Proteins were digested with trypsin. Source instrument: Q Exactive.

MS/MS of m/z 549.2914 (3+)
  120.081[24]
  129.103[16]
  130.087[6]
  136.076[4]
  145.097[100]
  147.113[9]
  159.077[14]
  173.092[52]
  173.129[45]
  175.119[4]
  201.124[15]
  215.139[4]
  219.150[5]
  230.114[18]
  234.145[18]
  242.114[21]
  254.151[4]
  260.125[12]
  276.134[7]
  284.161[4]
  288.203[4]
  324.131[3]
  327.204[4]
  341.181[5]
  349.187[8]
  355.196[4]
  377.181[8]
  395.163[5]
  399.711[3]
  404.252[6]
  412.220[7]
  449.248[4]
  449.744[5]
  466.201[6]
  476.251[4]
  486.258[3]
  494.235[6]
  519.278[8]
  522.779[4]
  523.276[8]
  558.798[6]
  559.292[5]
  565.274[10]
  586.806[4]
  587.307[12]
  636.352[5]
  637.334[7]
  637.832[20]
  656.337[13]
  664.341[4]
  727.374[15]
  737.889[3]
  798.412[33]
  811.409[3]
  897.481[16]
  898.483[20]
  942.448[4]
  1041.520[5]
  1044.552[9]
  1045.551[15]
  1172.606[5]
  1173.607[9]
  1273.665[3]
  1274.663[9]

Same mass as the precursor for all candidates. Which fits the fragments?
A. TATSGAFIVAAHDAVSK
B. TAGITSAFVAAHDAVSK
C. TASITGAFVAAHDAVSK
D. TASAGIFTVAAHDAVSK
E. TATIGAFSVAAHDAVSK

C: TASITGAFVAAHDAVSK.

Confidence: very strong, 99%
Identified fragments:
145.097,a2
173.092,b2
173.129,internal SI-CO
798.412,y8
120.081,Imm-F
242.114,b3-H2O
230.114,internal TGA
234.145,y2
897.481,y9
129.103,y1-H2O
727.374,y7
201.124,internal SI
159.077,internal AS
656.337,y6
260.125,b3
147.113,y1
1044.552,y10
377.181,internal TGAF
519.278,y5
637.334,y13²⁺
276.134,internal GAF
130.087,y1-NH3
404.252,y4
1172.606,y12
522.779,y10²⁺
449.248,y9²⁺
215.139,internal IT
586.806,y12²⁺
355.196,b4-H2O
1273.665,y13
324.131,internal AHD
399.711,y8²⁺